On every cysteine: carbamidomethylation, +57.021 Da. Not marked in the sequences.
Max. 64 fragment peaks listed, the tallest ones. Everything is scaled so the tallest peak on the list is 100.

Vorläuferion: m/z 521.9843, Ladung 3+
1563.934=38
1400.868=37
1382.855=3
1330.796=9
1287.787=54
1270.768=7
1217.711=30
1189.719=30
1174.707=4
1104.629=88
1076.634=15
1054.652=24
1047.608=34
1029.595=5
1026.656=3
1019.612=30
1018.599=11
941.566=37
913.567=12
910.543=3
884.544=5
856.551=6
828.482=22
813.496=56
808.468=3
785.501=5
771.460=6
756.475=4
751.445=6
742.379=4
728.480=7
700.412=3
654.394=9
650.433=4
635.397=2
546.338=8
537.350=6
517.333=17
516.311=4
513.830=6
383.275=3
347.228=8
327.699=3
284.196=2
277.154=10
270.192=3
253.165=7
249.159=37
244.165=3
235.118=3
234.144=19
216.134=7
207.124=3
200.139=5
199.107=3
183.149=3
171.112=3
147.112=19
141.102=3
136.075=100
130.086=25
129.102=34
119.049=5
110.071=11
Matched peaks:
110.071,imm H
129.102,y1-18
130.086,y1-17
136.075,imm Y
147.112,y1
171.112,internal-LG
207.124,internal-PH-28
216.134,y2-18
234.144,y2
235.118,internal-PH
249.159,a2
270.192,internal-LR
277.154,b2
284.196,internal-GLL
327.699,y6^2
347.228,y3
383.275,internal-LLR
516.311,prec-17^3
517.333,y5
546.338,b4
635.397,y12-18^2
654.394,y6
700.412,b13-18^2
728.480,a6
751.445,y7
756.475,b6
785.501,a7
808.468,y8
813.496,b7
910.543,b8
1018.599,y10
1019.612,a9
1029.595,b9-18
1047.608,b9
1076.634,a10
1104.629,b10
1174.707,y11
1189.719,a11
1217.711,b11
1270.768,y12-17
1287.787,y12
1330.796,b12
1382.855,y13-18
1400.868,y13
1563.934,prec
Likeliest peptide: YLLRPLGPHGLLSK, probability 99%
Modifications: none
Error: +0.9 ppm
Share of listed intensity explained: 83%
Bonds covered: 12 of 13
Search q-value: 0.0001
Protein match: Heparanase (HPSE, Q9Y251)
Position in protein: 478-491
Species: Homo sapiens
Measured neutral mass: 1562.931 Da
Order not fixed by the main ion series: P5-L6

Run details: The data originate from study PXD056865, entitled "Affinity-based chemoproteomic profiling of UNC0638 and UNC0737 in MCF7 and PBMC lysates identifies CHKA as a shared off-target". Species: Homo sapiens. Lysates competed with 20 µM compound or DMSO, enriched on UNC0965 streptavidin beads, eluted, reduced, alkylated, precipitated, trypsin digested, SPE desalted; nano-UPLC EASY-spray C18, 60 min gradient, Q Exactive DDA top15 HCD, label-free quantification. Recorded for this sample: strain: peripheral blood mononuclear cells; material: whole cell lysate; extract: affinity pull-down on immobilised UNC0965 (biotinylated UNC0638). The protease here was trypsin. Tandem mass spectra were obtained on Q Exactive. Fragments with a clear isotope pattern were recalculated as singly charged ions.